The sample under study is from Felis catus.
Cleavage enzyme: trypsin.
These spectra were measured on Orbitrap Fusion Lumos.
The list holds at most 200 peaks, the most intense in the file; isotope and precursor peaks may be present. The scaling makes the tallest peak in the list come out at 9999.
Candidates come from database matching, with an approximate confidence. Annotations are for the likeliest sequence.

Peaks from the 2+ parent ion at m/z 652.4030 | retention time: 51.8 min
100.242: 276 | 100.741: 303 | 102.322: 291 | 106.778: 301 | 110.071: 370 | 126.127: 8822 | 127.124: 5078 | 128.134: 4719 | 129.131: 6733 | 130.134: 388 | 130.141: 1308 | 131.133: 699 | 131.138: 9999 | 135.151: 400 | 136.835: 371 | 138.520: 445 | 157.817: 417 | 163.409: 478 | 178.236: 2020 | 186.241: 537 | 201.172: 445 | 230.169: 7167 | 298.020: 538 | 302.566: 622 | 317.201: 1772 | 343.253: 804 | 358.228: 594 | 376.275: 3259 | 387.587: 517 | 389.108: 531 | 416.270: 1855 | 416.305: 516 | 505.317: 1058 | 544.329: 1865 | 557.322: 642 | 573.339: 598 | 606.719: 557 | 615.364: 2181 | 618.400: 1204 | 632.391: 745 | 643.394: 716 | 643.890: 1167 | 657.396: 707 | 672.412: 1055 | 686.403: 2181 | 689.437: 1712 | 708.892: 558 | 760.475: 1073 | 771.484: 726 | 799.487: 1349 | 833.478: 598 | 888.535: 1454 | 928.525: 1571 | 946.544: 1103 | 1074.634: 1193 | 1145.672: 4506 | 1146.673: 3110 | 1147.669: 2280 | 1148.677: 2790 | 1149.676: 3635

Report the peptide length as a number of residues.
8 residues.

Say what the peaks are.
y1 +K[TMT6plex] = 376.275, y2 +E = 505.317, y3 +L = 618.400, y4 +A = 689.437, y5 +A = 760.475, y6 +Q = 888.535, b1 +[TMT6plex]-S = 317.201, b2 +V = 416.270, b3 +Q = 544.329, b4 +A = 615.364, b5 +A = 686.403, b6 +L = 799.487, b7 +E = 928.525, y4-NH3 = 672.412, prec-H2O 2+ = 643.394, prec-NH3 2+ = 643.890, intact tag = 230.169, reporter = 126.127, reporter = 127.124, reporter = 128.134, reporter = 129.131, reporter = 130.134, reporter = 130.141, reporter = 131.133, reporter = 131.138

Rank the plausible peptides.
[TMT6plex]-SVQAALEK[TMT6plex] (prob. 99%)

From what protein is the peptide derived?
Enoyl-CoA hydratase 1 (ECH1, A0ABI8AAK7), residues 302 to 309.